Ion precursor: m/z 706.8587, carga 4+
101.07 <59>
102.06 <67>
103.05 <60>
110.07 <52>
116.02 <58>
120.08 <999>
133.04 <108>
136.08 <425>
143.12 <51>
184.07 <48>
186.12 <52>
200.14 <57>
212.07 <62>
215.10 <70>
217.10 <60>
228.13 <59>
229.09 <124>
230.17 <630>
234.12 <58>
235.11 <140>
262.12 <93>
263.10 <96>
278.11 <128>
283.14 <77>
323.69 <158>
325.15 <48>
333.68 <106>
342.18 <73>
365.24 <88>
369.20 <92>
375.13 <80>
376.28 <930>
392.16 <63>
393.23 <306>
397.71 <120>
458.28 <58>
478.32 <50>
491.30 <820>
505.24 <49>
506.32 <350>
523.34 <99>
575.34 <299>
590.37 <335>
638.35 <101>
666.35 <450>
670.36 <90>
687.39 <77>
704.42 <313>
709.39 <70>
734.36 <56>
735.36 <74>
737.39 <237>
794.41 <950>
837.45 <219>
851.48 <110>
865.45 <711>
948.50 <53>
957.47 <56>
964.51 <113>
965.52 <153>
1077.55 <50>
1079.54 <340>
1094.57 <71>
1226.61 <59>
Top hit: [+229.1629]-YLC[+57.0215]AGAVDFYNNLENFNVDK[+229.1629] - very strong
Mass error: +4.0 ppm | Explained intensity: 84% | Backbone bonds with an ion: 16 of 19 | Protein match: Glycogen [starch] synthase, muscle (Gys1, Q9Z1E4) | Species: Mus musculus | Observed mass: 2823.406 Da | Order taken from the database: Y10-L13
Fragment matches: 102.06 [imm E], 120.08 [imm F], 133.04 [imm C(cam)], 136.08 [imm Y], 200.14 [int NL-CO], 215.10 [int VD], 228.13 [int NL], 229.09 [int NN], 230.17 [whole tag], 234.12 [int NF-CO], 235.11 [int DF-CO], 262.12 [int NF], 263.10 [int DF], 278.11 [int YN], 342.18 [int NNL], 365.24 [a1], 376.28 [y1], 392.16 [int YNN], 393.23 [b1], 478.32 [a2], 491.30 [y2], 505.24 [int YNNL], 506.32 [b2], 590.37 [y3], 638.35 [a3], 666.35 [b3], 687.39 [y4-NH3], 704.42 [y4], 709.39 [a4], 737.39 [b4], 794.41 [b5], 837.45 [a6], 851.48 [y5], 865.45 [b6], 948.50 [y6-NH3], 964.51 [b7], 965.52 [y6], 1077.55 [y7-NH3], 1079.54 [b8], 1094.57 [y7], 1226.61 [b9]

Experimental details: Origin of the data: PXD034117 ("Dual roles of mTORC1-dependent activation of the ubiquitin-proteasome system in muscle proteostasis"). The sample was obtained from Mus musculus. Conditions of this sample: material: skeletal muscle. The protease used was trypsin. These spectra were measured on Q Exactive HF.